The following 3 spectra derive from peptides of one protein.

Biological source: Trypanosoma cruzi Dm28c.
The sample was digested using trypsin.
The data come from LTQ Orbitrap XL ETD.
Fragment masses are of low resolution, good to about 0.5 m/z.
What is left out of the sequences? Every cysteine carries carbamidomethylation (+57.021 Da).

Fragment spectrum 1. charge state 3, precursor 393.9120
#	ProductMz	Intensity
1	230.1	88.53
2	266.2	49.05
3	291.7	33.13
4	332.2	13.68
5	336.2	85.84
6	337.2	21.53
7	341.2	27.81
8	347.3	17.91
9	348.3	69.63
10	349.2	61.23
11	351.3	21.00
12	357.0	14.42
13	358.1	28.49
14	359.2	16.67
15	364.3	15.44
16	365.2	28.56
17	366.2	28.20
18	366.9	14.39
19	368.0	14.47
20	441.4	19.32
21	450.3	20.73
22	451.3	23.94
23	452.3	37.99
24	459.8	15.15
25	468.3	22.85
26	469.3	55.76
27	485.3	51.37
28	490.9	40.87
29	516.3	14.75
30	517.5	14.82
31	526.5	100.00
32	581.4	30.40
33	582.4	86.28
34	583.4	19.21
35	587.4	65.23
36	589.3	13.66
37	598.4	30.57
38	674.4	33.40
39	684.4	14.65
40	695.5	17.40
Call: KAVSVLLQHGK
Conf.: firm
Explained peaks: y10++ (526.5) | y5 (582.4) | y6++ (348.3) | y4 (469.3) | b5 (485.3) | y9++ (490.9) | y5++ (291.7) | b6 (598.4) | y3 (341.2) | y4-H2O (451.3) | y8++ (441.4) | y5 isotope (583.4) | b7-H2O++ (347.3) | y6 (695.5) | b10++ or y10-H2O++ (517.5)

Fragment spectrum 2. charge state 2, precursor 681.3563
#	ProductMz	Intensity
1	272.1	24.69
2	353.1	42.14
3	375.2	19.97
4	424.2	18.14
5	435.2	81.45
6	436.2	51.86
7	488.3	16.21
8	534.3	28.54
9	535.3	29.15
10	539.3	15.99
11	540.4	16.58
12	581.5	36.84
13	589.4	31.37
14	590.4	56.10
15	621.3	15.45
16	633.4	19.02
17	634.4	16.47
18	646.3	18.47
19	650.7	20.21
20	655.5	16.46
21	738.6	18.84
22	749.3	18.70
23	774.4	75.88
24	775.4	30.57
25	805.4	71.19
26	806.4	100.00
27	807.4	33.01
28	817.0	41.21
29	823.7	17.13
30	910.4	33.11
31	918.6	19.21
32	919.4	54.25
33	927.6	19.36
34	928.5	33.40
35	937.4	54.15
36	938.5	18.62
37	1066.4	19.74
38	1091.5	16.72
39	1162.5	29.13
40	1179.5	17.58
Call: TVNELGDVVYPR
Conf.: firm
Explained peaks: y3 (435.2) | y7 (805.4) | y10++ (581.5) | b9-NH3 (910.4) | y4 (534.3) | y2 (272.1) | y6++ (375.2) | b9 (927.6) | y8 (918.6) | y5 (633.4) | b5-NH3 (540.4) | b5-H2O (539.3)

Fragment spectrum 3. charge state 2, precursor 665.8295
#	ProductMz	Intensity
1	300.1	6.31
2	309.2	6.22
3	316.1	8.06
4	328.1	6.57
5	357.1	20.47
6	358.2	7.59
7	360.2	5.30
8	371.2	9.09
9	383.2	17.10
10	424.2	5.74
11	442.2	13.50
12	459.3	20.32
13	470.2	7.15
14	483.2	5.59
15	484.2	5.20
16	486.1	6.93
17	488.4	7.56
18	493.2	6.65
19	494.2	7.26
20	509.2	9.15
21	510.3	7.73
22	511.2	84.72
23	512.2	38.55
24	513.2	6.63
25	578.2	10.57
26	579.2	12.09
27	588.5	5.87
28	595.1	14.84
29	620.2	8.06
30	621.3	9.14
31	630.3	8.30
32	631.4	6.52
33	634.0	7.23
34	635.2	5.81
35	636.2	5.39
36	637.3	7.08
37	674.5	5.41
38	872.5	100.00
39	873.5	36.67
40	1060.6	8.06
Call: AAQGMPTSVQNAR
Conf.: firm
Explained peaks: y8 (872.5) | y8 isotope (873.5) | b5 (459.3) | y11++ (595.1) | b5-NH3 (442.2) | y12++ (630.3) | y10 (1060.6) | y4 (488.4) | b4 (328.1) | a4 (300.1) | y6 (674.5) | y3 (360.2)

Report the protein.
T-complex protein 1 subunit alpha (TCDM_02683, V5B5Q0).

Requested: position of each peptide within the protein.
TVNELGDVVYPR (185-196), KAVSVLLQHGK (197-207), AAQGMPTSVQNAR (225-237).

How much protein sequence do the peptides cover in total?
They account for 36 of the protein's 547 residues (7%).